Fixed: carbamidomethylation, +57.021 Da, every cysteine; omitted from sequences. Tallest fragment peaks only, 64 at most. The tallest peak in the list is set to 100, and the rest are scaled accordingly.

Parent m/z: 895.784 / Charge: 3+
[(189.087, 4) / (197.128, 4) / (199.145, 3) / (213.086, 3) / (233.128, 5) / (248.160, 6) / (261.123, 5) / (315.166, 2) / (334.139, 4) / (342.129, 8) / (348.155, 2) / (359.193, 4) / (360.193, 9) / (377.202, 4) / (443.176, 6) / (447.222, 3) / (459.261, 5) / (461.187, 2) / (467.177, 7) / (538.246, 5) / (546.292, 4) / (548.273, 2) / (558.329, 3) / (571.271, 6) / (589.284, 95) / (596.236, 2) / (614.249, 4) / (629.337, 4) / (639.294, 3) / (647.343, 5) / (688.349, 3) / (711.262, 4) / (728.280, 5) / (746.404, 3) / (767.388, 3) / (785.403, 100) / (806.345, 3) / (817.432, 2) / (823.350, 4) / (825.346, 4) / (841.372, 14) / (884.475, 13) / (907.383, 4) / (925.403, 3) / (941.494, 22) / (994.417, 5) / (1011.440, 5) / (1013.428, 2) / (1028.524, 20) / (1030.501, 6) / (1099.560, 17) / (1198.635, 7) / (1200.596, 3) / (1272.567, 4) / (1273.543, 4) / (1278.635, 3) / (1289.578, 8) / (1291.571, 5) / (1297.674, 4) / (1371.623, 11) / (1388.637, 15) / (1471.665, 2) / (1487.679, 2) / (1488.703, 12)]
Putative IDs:
  STYDFNITSPYVVVASGVPVPDETK	near certain
PTMs: none
Chemical formula: C122H185N27O41
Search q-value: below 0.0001
Source protein: Leukotriene A(4) hydrolase (SMACR_06601, A0A8S9A0U2)
Protein positions: 212-236
Organism: Sordaria macrospora
Order not fixed by the main ion series: S1-T2, Y3-D4, T8-Y11, P21-D22, T24-K25
Fragment annotation: 785.403 (y7), 589.284 (y5), 941.494 (y9), 1028.524 (y10), 1099.560 (y11), 1388.637 (b12), 841.372 (b7), 884.475 (y8), 1371.623 (b12-NH3), 360.193 (internal-PYV), 1289.578 (b11), 342.129 (internal-PDE), 1198.635 (y12), 467.177 (b4), 443.176 (internal-PDET), 571.271 (y5-H2O), 248.160 (y2), 1011.440 (b9-H2O), 459.261 (internal-PYVV), 261.123 (internal-PY), 728.280 (b6), 233.128 (internal-PY-CO), 197.128 (internal-VP), 823.350 (b7-H2O), 377.202 (y3), 614.249 (b5), 711.262 (b6-NH3), 334.139 (b3-H2O), 189.087 (b2), 359.193 (y3-H2O), 447.222 (internal-SPYV), 925.403 (b8-NH3), 199.145 (internal-VV), 639.294 (internal-PVPDET), 688.349 (y6), 213.086 (internal-PD), 767.388 (y7-H2O), 558.329 (internal-PYVVV), 1487.679 (b13), 348.155 (internal-SPY), 596.236 (b5-H2O), 315.166 (internal-VASG)

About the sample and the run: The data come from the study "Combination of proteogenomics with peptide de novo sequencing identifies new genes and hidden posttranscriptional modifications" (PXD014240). In terms of species, the sample is from Sordaria macrospora. Recorded for this sample: strain: R19027 (wild type); genotype: wild type; genome: PRJNA391581; material: mycelium; time: 7 days; medium: BMM liquid medium; method: trypsin digestion, pH 8. Enzyme: trypsin.